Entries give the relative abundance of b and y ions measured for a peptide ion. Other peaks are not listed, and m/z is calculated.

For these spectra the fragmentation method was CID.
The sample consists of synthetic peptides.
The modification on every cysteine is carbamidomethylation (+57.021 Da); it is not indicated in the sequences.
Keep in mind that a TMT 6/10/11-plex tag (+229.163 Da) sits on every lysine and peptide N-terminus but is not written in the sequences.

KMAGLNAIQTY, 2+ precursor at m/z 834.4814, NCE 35
411.1874 2 y3
480.3093 2 b5(2+)
537.3307 19 b6(2+)
572.8493 57 b7(2+)
587.4281 4 b1
629.3913 54 b8(2+)
693.4206 100 b9(2+)
718.4686 3 b2
743.9445 65 b10(2+)
789.5057 6 b3
846.5272 1 b4
959.6112 6 b5
1073.6542 5 b6
1144.6913 10 b7
1257.7754 25 b8
1385.8339 2 b9

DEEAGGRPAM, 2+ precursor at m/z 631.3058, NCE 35
221.0954 1 y2
318.1482 13 y3
345.1971 25 b1
459.2109 20 y9(2+)
472.7354 100 b7(2+)
474.2397 23 b2
521.2618 5 b8(2+)
531.2708 4 y5
556.7803 24 b9(2+)
588.2922 11 y6
603.2823 37 b3
659.3293 35 y7
674.3195 14 b4
731.3409 10 b5
788.3719 32 y8
917.4146 23 y9
944.4635 6 b7

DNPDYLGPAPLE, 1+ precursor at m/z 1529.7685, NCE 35
459.2401 7 b2
526.2871 1 y5
556.2928 5 b3
583.3086 3 y6
671.3198 95 b4
696.3926 3 y7
834.3831 70 b5
859.4560 2 y8
947.4672 100 b6
1004.4886 58 b7
1071.5356 7 y10
1101.5414 12 b8
1172.5785 66 b9
1185.5786 5 y11
1269.6312 5 b10
1382.7153 37 b11

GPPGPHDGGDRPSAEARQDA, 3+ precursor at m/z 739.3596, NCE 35
287.1917 4 b1
384.2444 2 b2
386.7188 3 b6(2+)
444.2323 4 b7(2+)
472.7253 3 y9(2+)
489.2416 3 y4
501.2538 1 b9(2+)
538.3187 7 b4
550.7758 32 y10(2+)
558.7672 4 b10(2+)
560.2787 26 y5
608.2892 1 y11(2+)
635.3714 2 b5
636.8000 15 y12(2+)
665.3107 100 y13(2+)
685.3442 8 b12(2+)
689.3213 4 y6
722.8242 5 y14(2+)
760.3584 1 y7
764.3787 4 b14(2+)
772.4304 3 b6
828.9000 38 b15(2+)
839.8801 3 y16(2+)
847.3904 2 y8
864.4186 2 b16(2+)
868.3907 3 y17(2+)
887.4573 52 b7
916.9172 5 y18(2+)
942.4691 2 b17(2+)
944.4788 12 b8
965.4435 8 y19(2+)
1001.5002 1 b9
1100.5443 1 y10
1116.5271 12 b10
1329.6141 2 y13